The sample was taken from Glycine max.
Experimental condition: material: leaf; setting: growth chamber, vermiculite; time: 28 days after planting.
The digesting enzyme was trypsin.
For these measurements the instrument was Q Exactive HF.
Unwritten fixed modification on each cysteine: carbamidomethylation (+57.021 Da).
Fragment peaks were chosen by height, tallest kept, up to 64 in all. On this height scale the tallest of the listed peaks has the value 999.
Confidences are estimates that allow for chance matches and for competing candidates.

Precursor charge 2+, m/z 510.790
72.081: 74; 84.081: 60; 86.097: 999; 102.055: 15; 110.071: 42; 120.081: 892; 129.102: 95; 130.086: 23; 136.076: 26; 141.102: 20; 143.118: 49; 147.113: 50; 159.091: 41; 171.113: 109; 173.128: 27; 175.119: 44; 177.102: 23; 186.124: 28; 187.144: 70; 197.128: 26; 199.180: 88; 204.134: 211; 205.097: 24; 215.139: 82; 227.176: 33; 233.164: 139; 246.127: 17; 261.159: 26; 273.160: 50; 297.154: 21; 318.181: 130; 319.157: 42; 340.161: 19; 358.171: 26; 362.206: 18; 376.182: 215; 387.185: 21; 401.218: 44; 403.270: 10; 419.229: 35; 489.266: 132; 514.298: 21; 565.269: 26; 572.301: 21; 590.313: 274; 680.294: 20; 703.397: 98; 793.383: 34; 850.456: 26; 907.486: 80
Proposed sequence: LGFITIGDGK (0.99)
Theoretical neutral mass: 1019.5651 Da | Cleavages seen: 9 of 9 | Measured neutral mass: 1019.565 Da | Residues the ladder does not order: none
Annotation: 84.081 is imm(K-NH3) | 86.097 is imm(L/I) | 120.081 is imm(F) | 129.102 is y1-H2O | 130.086 is y1-NH3 | 143.118 is a2 | 147.113 is y1 | 171.113 is b2 | 177.102 is int GF-CO | 186.124 is y2-H2O | 187.144 is int IT-CO | 197.128 is int IT-H2O | 204.134 is y2 | 205.097 is int GF | 215.139 is int IT | 233.164 is int FI-CO | 261.159 is int FI | 318.181 is b3 | 319.157 is y3 | 358.171 is y4-H2O | 362.206 is int FIT | 376.182 is y4 | 387.185 is int TIGD | 419.229 is int GFIT | 489.266 is y5 | 514.298 is b5-H2O | 572.301 is y6-H2O | 590.313 is y6 | 703.397 is y7 | 907.486 is y9